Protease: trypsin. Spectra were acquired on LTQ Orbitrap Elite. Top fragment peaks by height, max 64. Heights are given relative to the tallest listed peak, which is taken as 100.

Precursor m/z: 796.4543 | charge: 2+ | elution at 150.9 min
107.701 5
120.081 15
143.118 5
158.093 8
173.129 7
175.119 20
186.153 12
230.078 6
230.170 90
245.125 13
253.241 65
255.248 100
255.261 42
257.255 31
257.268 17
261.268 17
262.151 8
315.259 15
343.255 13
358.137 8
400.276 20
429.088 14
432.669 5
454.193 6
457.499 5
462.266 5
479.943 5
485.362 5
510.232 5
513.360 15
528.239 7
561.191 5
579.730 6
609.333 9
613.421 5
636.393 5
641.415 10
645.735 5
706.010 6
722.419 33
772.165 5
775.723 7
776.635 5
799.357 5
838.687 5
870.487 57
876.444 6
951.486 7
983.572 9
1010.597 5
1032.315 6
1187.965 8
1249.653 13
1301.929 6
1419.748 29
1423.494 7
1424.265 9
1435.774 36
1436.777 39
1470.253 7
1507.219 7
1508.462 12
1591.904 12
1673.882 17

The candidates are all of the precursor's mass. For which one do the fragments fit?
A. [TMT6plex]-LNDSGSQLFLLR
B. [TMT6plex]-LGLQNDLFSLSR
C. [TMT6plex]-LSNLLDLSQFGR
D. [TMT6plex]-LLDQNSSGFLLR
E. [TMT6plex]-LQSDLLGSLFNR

Answer: B
Matched b and y ions per candidate: 3 for A, 13 for B, 3 for C, 3 for D and 3 for E.

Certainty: near certain
Peak annotations:
120.081  imm. F
158.093  y1-NH3
175.119  y1
230.170  intact tag
245.125  y2-NH3
262.151  y2
315.259  a1
343.255  b1
358.137  internal QND
400.276  b2
462.266  y4
485.362  a3
513.360  b3
609.333  y5
613.421  a4
641.415  b4
722.419  y6
870.487  b6
951.486  y8
983.572  b7
1249.653  y11
1591.904  precursor